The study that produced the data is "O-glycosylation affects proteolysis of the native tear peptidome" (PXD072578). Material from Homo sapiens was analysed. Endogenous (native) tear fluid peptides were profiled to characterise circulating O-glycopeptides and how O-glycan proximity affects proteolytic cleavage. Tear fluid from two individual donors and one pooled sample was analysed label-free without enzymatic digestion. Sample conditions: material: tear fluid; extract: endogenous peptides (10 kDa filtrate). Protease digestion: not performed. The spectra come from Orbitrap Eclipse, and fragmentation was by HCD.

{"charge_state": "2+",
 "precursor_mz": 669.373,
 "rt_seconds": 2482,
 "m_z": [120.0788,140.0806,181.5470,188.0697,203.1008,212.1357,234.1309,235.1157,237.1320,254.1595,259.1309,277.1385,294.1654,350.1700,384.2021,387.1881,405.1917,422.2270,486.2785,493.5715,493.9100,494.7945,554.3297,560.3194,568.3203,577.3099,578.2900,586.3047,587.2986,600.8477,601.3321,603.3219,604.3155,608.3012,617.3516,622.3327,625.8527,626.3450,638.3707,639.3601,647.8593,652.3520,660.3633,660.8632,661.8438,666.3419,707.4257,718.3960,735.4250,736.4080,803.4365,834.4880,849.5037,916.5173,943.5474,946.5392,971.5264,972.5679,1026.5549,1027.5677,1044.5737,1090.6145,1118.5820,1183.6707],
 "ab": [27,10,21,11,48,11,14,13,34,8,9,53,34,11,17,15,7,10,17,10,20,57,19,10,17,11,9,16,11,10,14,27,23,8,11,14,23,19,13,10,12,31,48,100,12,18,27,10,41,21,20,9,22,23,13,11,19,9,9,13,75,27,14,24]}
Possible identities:
#1 HRQLSLPRFPS (almost certain)
Mods: none | Molecular formula: C60H96N20O15 | Theoretical neutral mass: 1336.7364 Da | Matched intensity: 56% | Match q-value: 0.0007 | Taxon: Homo sapiens | Precursor neutral mass: 1336.731 Da | Stretches of unproven order: P7-R8, P10-S11
Fragment annotation: Imm-F 120.0788 | y2 203.1008 | int(PR) 254.1595 | b2-NH3 277.1385 | b2 294.1654 | y3 350.1700 | b3-NH3 405.1917 | b3 422.2270 | b8-NH3²⁺ 486.2785 | b8²⁺ 494.7945 | b9²⁺ 568.3203 | y5-NH3 586.3047 | y10²⁺ 600.8477 | y5 603.3219 | b5 622.3327 | p-H2O²⁺ 660.3633 | p-NH3²⁺ 660.8632 | a6 707.4257 | b6-NH3 718.3960 | b6 735.4250 | y7 803.4365 | y8 916.5173 | y9-H2O 1026.5549 | y9-NH3 1027.5677 | y9 1044.5737 | y10-NH3 1183.6707